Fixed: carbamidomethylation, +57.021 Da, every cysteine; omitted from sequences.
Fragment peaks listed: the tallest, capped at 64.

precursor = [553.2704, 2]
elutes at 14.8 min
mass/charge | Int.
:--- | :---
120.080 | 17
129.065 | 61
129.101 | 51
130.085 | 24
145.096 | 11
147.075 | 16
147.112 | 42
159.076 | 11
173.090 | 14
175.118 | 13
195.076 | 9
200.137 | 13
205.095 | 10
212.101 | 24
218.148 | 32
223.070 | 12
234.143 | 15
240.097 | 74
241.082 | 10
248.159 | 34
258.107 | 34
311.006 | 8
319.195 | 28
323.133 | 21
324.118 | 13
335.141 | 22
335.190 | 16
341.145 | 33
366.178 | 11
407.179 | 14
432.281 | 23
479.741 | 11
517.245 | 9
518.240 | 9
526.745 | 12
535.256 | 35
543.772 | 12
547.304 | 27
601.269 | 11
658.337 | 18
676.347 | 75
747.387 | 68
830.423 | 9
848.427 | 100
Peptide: EQTAEDLATK - very high
Formula: C45H76N12O20; Calculated monoisotopic mass: 1104.5299 Da; Precursor error: -3.3 ppm; Explained intensity: 62%; Taxon: Caenorhabditis elegans; Precursor neutral mass: 1104.526 Da; Stretches of unproven order: E1-Q2
Fragment assignments: y8 = 848.427, y6 = 676.347, b2-18 = 240.097, y7 = 747.387, y1-18 = 129.101, y1 = 147.112, b2 = 258.107, y2 = 248.159, b3-18 = 341.145, y3 = 319.195, y5 = 547.304, y1-17 = 130.085, y4 = 432.281, y6-18 = 658.337, int. TA = 173.090, int. TA-28 = 145.096, y9-18^2+ = 479.741, b2-17 = 241.082, y8-18 = 830.423

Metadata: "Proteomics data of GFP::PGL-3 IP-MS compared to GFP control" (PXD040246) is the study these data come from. The sample comes from Caenorhabditis elegans. Sample conditions: material: embryos; treatment: heat stress (26 °C); extract: GFP-Trap immunoprecipitation. The digestion used trypsin. Precursors were fragmented using HCD; instrument: Orbitrap Exploris 480.